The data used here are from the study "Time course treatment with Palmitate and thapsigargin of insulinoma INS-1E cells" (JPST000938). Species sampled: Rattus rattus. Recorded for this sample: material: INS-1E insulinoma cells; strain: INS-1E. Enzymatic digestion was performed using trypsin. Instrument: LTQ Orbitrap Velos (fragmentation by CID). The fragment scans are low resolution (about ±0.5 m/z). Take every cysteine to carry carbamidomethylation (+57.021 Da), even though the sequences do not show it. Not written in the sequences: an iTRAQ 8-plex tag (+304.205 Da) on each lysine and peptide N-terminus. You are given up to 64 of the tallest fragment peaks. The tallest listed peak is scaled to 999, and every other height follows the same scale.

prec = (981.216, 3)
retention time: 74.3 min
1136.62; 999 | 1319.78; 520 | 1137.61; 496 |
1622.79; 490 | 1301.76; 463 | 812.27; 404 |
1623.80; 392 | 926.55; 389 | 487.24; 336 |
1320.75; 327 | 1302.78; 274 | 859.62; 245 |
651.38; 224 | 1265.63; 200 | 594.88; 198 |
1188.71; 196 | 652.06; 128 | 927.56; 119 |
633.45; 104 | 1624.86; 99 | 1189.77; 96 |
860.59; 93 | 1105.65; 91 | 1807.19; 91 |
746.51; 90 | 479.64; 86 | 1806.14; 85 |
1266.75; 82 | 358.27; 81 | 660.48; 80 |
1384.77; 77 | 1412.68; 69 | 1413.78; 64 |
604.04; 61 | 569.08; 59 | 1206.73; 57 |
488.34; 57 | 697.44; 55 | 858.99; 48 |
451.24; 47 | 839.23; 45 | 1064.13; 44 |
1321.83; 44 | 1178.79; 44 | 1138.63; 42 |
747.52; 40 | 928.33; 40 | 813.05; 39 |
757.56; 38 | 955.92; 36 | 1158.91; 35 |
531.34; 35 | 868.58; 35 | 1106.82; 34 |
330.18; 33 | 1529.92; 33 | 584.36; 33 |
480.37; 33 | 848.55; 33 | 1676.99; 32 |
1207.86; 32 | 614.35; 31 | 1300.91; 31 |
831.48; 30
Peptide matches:
1. EAQLLVFTIPIFEPLPSQYYIR [99%]
Molecular formula: C135[13C]7H217N30[15N]O36
Calculated mass: 2940.6308 Da
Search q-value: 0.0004
Assignments:
- 451.24: y(3)
- 487.24: b(2)-H2O
- 488.34: b(2)-H2O iso1
- 569.08: y(9)++
- 614.35: y(4)
- 633.45: b(3)
- 660.48: b(9)++
- 746.51: b(4)
- 747.52: b(4) iso1
- 812.27: y(13)++
- 831.48: a(5)
- 839.23: b(12)++
- 859.62: b(5)
- 860.59: b(5) iso1
- 868.58: y(14)++
- 926.55: y(7)
- 927.56: y(7) iso1
- 1105.65: b(7)
- 1106.82: b(7) iso1
- 1136.62: y(9)
- 1137.61: y(9) iso1
- 1178.79: a(8)
- 1188.71: b(8)-H2O
- 1189.77: b(8)-H2O iso1
- 1206.73: b(8)
- 1207.86: b(8) iso1
- 1265.63: y(10)
- 1266.75: y(10) iso1
- 1301.76: b(9)-H2O
- 1319.78: b(9)
- 1320.75: b(9) iso1
- 1412.68: y(11)
- 1413.78: y(11) iso1
- 1529.92: b(11)
- 1622.79: y(13)
- 1623.80: y(13) iso1
- 1676.99: b(12)
- 1806.14: b(13)
- 1807.19: b(13) iso1